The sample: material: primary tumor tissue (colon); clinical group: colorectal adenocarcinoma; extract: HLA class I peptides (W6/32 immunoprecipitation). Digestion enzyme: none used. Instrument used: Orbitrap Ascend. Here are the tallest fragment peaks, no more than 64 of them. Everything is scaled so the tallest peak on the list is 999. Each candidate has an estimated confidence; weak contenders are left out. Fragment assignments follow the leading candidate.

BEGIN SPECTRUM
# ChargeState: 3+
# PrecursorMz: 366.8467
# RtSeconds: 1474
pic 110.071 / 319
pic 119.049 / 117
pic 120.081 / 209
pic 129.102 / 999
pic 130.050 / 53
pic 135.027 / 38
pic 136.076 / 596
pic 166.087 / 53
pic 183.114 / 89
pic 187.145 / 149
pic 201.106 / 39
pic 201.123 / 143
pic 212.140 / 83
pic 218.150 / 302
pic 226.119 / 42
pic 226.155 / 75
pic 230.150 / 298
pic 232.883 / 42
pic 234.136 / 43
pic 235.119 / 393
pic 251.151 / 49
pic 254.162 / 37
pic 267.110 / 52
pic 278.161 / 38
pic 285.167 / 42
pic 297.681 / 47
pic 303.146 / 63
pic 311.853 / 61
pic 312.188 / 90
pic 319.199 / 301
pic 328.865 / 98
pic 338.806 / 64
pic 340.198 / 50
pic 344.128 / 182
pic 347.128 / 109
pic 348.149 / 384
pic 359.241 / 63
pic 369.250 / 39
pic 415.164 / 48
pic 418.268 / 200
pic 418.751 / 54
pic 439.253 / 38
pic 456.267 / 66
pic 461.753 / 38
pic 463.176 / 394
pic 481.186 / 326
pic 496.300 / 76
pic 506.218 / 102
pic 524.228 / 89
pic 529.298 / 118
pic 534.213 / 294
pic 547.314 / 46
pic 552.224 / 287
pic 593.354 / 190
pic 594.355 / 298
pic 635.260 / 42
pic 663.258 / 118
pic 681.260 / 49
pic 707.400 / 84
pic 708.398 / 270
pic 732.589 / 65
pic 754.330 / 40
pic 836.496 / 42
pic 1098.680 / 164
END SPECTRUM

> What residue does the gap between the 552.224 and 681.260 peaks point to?
A gap of 129.036 fits glutamate (E), residue mass 129.043.

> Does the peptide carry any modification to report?
No reportable modification.

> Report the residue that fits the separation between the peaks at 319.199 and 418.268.
Observed 99.069, residue mass 99.068, matched to valine (V).

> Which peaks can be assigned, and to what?
218.150 (y2+ +KA) | 319.199 (y3+ +T) | 418.268 (y4+ +V) | 547.314 (y5+ +E) | 235.119 (b2+ +HP) | 481.186 (b4+ +MD) | 552.224 (b5+ +A) | 681.260 (b6+ +E) | 201.123 (y2-NH3+) | 529.298 (y5-H2O+) | 348.149 (b3-H2O+) | 463.176 (b4-H2O+) | 534.213 (b5-H2O+) | 663.258 (b6-H2O+) | 524.228 (a5+) | 344.128 (PMD internal) | 415.164 (PMDA internal) | 110.071 (imm. H)

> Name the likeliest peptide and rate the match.
HPMDAEVTKA (99%)
Probable co-eluting peptide: YPKNPHLRA, 3+, precursor 365.87. Ions: 359.241 (y3+) | 496.300 (y4+) | 593.354 (y5+) | 707.400 (y6+)